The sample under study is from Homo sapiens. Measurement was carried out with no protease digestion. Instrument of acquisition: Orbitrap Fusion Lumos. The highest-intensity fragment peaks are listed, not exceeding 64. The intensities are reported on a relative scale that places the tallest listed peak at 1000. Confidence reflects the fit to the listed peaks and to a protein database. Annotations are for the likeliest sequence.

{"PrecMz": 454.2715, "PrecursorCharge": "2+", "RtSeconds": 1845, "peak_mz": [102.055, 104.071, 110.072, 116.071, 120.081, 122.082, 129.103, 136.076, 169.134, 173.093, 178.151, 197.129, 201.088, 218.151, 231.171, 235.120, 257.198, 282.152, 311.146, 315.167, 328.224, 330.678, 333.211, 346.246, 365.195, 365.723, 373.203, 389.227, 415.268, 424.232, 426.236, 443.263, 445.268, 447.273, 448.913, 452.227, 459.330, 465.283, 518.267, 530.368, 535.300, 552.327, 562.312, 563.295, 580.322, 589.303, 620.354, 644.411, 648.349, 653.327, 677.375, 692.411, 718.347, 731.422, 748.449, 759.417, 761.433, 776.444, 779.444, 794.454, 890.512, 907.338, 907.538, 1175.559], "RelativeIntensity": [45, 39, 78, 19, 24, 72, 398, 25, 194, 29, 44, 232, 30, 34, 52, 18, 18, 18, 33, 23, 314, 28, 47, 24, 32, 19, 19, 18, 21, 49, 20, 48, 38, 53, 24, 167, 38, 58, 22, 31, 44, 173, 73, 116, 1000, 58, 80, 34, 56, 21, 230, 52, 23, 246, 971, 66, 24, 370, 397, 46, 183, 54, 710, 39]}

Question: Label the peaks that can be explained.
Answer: 110.072 (immonium H), 231.171 (y2+), 282.152 (b5-NH3++), 315.167 (SQV internal), 328.224 (y3+), 330.678 (b6-NH3++), 365.195 (QVH internal), 415.268 (a4+), 426.236 (b4-NH3+), 443.263 (b4+), 445.268 (precursor-H2O++), 447.273 (y4-H2O+), 452.227 (SQVH internal), 465.283 (y4+), 552.327 (a5+), 562.312 (b5-H2O+), 563.295 (b5-NH3+), 580.322 (b5+), 677.375 (b6+), 692.411 (y6+), 748.449 (a7+), 759.417 (b7-NH3+), 761.433 (y7-H2O+), 776.444 (b7+), 779.444 (y7+), 907.538 (precursor+)

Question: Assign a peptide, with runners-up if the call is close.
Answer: KSQVHPVL
Match confidence: 99%